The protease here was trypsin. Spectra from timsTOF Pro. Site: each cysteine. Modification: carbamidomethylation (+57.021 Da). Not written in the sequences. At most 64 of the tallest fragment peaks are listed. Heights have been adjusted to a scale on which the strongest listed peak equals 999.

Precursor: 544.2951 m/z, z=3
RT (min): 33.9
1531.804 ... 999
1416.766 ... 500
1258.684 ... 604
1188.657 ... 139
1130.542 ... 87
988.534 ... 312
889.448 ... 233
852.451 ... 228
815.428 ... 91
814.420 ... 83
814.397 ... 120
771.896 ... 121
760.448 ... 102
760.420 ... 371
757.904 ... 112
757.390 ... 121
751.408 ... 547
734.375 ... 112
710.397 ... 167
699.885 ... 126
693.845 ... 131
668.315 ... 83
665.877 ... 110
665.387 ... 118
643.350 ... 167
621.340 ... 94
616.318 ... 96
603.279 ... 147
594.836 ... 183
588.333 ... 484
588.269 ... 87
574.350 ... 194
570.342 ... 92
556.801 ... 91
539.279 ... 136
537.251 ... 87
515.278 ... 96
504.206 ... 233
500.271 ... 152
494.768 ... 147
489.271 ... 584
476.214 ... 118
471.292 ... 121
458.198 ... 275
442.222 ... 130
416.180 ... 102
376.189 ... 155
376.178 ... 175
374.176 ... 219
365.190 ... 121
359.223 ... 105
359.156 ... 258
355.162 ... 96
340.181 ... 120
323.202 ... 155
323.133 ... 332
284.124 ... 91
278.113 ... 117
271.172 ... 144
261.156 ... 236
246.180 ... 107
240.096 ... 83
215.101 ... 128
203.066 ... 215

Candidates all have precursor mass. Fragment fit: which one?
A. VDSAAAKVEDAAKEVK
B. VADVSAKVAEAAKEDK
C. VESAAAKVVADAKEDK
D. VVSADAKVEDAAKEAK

Candidate A, VDSAAAKVEDAAKEVK. Matched b and y ions: 12 for A, 2 for B, 2 for C and 1 for D.

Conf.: 99%
Fragment annotation:
b2: 215.10
y2: 246.18
b3-H2O: 284.12
y6^2+: 323.20
b4-H2O: 355.16
y9^2+: 494.77
y5: 574.35
y12-NH3^2+: 621.34
b7: 643.35
y14-H2O^2+: 699.89
b15-NH3^2+: 734.38
y15-H2O^2+: 757.39
y7: 760.42
y8: 889.45
y9: 988.53
y12: 1258.68
y14: 1416.77
y15: 1531.80